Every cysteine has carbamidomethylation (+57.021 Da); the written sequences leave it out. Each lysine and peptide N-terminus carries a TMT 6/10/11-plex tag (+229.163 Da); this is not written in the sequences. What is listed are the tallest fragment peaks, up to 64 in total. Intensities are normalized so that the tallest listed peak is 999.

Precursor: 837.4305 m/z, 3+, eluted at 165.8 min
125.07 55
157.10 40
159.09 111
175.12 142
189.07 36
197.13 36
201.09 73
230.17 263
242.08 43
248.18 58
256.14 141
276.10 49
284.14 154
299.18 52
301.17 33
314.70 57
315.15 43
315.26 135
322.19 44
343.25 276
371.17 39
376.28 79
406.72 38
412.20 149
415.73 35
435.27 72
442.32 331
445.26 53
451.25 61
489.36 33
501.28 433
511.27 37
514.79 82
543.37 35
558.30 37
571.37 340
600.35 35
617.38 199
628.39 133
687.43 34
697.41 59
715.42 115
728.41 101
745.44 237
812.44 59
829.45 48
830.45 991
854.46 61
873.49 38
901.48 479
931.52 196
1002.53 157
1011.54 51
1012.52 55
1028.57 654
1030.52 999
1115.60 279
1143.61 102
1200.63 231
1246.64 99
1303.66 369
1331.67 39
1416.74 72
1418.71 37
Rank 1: IVEGSDAEIGMSPWQVM[Oxidation]LFR (favoured, 80%); else IVEGSDAEIGM[Oxidation]SPWQVMLFR (outside chance, 5%)
From protein: Prothrombin (F2, P00734)
Position in protein: 364-383
Species: Homo sapiens
Neutral mass: 2509.270 Da
What each peak is for the leading candidate:
  175.12 y1
  322.19 y2
  435.27 y3
  343.25 b1
  442.32 b2
  571.37 b3
  628.39 b4
  715.42 b5
  830.45 b6
  901.48 b7
  1030.52 b8
  1143.61 b9
  1200.63 b10
  1331.67 b11
  1418.71 b12
  617.38 y5-CH4SO
  745.44 y6-CH4SO
  931.52 y7-CH4SO
  1028.57 y8-CH4SO
  1115.60 y9-CH4SO
  1246.64 y10-CH4SO
  1303.66 y11-CH4SO
  1416.74 y12-CH4SO
  697.41 b5-H2O
  812.44 b6-H2O
  1012.52 b8-H2O
  315.26 a1
  543.37 a3
  687.43 a5
  873.49 a7
  1002.53 a8
  189.07 internal-GM
  201.09 internal-AE
  256.14 internal-PW-CO
  276.10 internal-GMS
  284.14 internal-PW
  315.15 internal-WQ
  371.17 internal-SPW
  412.20 internal-PWQ
  511.27 internal-PWQV
  159.09 imm W
  230.17 tag ion

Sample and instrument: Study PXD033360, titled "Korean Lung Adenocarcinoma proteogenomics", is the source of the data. Taxon: Homo sapiens. Sample details: material: lung tissue; clinical group: never-smoker lung adenocarcinoma without EGFR or ALK alteration; extract: tryptic peptides, high-pH reversed-phase fraction, global proteome; fraction: 8. Digestion of the proteins employed trypsin. MS instrument: Q Exactive | fragmentation: HCD.